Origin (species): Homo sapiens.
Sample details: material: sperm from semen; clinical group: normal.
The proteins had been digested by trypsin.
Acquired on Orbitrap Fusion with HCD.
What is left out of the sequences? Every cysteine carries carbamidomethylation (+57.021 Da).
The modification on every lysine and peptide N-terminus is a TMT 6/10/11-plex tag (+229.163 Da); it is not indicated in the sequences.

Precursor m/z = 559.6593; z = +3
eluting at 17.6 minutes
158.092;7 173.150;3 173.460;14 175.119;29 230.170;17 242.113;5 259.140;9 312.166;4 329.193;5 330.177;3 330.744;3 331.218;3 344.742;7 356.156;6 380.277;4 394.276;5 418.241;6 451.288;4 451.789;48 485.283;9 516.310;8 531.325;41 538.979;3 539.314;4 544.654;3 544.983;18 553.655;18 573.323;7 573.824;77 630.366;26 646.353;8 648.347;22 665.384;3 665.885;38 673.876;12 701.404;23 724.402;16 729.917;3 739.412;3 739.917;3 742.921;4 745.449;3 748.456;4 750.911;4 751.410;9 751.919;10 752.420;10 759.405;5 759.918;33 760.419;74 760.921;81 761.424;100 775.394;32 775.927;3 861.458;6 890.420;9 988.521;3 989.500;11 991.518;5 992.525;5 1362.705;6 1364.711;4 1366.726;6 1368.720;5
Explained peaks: 175.119 y1; 418.241 y4; 531.325 y5; 646.353 y6; 775.394 y7; 890.420 y8; 673.876 y10^2; 331.218 b1; 344.742 b2^2; 394.276 b3^2; 451.789 b4^2; 516.310 b5^2; 573.824 b6^2; 630.366 b7^2; 665.885 b8^2; 701.404 b9^2; 158.092 y1-17; 259.140 y2-17; 329.193 y3-18; 330.177 y3-17; 742.921 b10-18^2; 553.655 p-18^3; 230.170 intact tag
Possible sequences:
* TKVDEDLAATR [very high, 99%]
Chemical formula: C66[13C]8H127N17[15N]2O24; Mass error: +3.0 ppm; Share of listed intensity explained: 45%; Backbone bonds with an ion: 10 of 10; Source protein: Interferon-inducible GTPase 5 (IRGC, Q6NXR0); Species: Homo sapiens